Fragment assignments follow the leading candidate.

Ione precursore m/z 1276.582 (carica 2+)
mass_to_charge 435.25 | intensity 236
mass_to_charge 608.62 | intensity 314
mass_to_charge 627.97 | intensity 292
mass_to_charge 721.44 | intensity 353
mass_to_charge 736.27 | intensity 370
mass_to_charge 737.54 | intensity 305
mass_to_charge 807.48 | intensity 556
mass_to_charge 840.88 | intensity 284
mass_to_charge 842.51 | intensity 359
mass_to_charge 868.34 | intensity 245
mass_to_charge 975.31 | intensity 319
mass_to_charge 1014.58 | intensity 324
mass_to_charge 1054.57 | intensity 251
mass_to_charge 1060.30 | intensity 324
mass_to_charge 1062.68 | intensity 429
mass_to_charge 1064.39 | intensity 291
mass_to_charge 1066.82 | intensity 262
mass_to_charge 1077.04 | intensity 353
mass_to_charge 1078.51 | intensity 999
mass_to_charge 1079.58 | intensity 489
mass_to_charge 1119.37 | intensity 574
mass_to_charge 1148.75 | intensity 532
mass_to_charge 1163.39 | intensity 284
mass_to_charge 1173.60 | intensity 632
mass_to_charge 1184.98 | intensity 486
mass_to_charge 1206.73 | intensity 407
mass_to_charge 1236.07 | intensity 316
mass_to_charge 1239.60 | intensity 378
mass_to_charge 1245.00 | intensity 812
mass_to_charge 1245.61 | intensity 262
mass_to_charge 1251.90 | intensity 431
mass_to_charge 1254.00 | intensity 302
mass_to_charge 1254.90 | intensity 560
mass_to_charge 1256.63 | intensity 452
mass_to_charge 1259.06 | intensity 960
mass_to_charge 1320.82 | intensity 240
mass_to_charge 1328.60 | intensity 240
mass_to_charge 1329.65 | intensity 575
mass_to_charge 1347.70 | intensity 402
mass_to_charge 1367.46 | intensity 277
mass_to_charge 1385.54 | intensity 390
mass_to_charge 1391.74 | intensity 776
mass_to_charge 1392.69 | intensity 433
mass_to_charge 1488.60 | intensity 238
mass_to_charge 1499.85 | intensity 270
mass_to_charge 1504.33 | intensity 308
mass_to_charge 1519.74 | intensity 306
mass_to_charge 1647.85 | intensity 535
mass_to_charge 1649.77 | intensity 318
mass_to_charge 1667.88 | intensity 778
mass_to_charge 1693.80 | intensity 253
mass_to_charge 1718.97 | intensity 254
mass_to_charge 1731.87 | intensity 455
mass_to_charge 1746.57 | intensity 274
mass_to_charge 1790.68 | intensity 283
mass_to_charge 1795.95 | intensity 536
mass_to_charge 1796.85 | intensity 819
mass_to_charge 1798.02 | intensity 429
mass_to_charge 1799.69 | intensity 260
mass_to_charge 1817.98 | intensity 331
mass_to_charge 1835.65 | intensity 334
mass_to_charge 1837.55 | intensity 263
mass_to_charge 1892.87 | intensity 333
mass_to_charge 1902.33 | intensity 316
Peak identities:
736.27  y7
807.48  y8
1078.51  y11
1206.73  y12
1391.74  y14
1519.74  y15
1795.95  y17
1119.37  y21^2
868.34  b8-18
1328.60  b12-18
1079.58  y11 13C
1392.69  y14 13C
Top hit: EGENLTIEFQNAQGDVANADM[Oxidation]AAK
Confidence: 0.90
Mods: oxidation on M21
Elemental formula: C105H166N30O42S
Theoretical neutral mass: 2551.1497 Da
Matched intensity: 23%
Bonds covered: 8 of 23
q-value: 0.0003
Measured neutral mass: 2551.149 Da
Order not fixed by the main ion series: E1-E3, N4-I7, E8-F9, N11-A12, G14-V16, N18-K24

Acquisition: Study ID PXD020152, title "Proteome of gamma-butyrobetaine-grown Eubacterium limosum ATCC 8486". The sample material stems from Eubacterium limosum. Digestion enzyme: trypsin. Tandem mass spectra were obtained on Orbitrap Fusion. Fragment m/z values are accurate only to about 0.5.